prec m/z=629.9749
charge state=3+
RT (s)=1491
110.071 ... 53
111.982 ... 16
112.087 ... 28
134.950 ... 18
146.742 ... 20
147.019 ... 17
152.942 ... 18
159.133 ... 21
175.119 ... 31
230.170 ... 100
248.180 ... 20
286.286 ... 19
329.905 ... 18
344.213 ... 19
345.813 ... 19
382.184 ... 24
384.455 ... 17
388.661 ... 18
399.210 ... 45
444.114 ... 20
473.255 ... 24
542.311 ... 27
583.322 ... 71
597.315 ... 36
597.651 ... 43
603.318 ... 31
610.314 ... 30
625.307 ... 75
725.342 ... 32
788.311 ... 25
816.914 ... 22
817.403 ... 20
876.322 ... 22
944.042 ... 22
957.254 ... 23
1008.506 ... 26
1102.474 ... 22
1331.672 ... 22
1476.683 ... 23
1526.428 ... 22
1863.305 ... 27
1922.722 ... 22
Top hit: (+229.16)-NEHDK(+229.16)T(+79.97)PEHSR
How sure: 0.99
Mods: a TMT 6/10/11-plex tag on the N-terminus, a TMT 6/10/11-plex tag on K5 and phosphorylation on T6; Chemical formula: C70[13C]8H125N22[15N]2O28P; Precursor error: -0.7 ppm; Bonds covered: 7 of 10; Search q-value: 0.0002; Protein: Paired amphipathic helix protein Sin3b (SIN3B, O75182); Residues: 257-267; Species: Homo sapiens; Residues whose order the peaks leave open: K5-T6, P7-E8, H9-S10
Marked peaks:
110.071,immonium H
112.087,immonium R-NH3
175.119,y(1)+
230.170,cleaved tag
344.213,b(1)+
382.184,y(3)-NH3+
399.210,y(3)+
473.255,b(2)+
583.322,b(6)-H3PO4++
597.315,prec-H3PO4+++
597.651,prec-H3PO4+++ 13C
610.314,b(3)+
625.307,y(5)+
725.342,b(4)+
788.311,y(6)-H2O+

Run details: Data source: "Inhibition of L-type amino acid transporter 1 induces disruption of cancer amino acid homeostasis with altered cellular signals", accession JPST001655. The specimen is from Homo sapiens. The sample: material: biliary tract cancer cells; strain: KKU-100; time: 30 min; extract: Fe(III)-IMAC phosphopeptide enrichment. Proteins were subjected to digestion with trypsin. Acquisition was done on Q Exactive.